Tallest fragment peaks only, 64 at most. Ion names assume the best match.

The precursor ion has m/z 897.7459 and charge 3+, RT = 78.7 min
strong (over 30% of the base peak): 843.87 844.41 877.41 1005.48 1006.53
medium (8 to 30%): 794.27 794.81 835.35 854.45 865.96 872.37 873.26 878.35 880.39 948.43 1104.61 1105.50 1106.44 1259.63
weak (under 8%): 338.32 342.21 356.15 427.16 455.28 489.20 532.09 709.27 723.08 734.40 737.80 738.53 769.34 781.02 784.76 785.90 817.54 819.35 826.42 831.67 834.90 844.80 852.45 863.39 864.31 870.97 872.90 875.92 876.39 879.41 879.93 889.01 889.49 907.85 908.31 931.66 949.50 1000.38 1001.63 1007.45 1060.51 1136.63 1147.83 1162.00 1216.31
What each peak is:
y8: 877.41
y9 +A: 948.43
y10 +G: 1005.48
y11 +V: 1104.61
b5: 489.20
b8 +DKS: 819.35
b12: 1259.63
b15 2+ +GTG: 737.80
b16 2+ +L: 794.81
b17 2+ +V: 843.87
b18 2+ +G: 872.37
b17-H2O 2+ or b17-NH3 2+: 835.35
y8 M+1: 878.35
y9 M+1: 949.50
y10 M+1: 1006.53
y11 M+1: 1105.50
Possible identities:
* NVGSMDKSDPEVGTGLVGAPAC[Carbamidomethyl]GDVMK (probable)
Mods: carbamidomethylation on C22 | Elemental formula: C110H183N31O41S3 | Mass error: -7.1 ppm | Backbone bonds with an ion: 8 of 26 | From protein: Iron-sulfur cluster assembly protein (AB1Y20_004087, A0AB34J8W4) | Species: Prymnesium parvum

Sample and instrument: Species sampled: Prymnesium parvum. Sample details: strain: 12B1; material: lyophilized cell pellet; extract: tryptic peptides (urea/SDS lysate). Cleaved with trypsin. Note that the data were acquired on Orbitrap Fusion with CID fragmentation. Expect fragment mass errors of up to 0.5 m/z.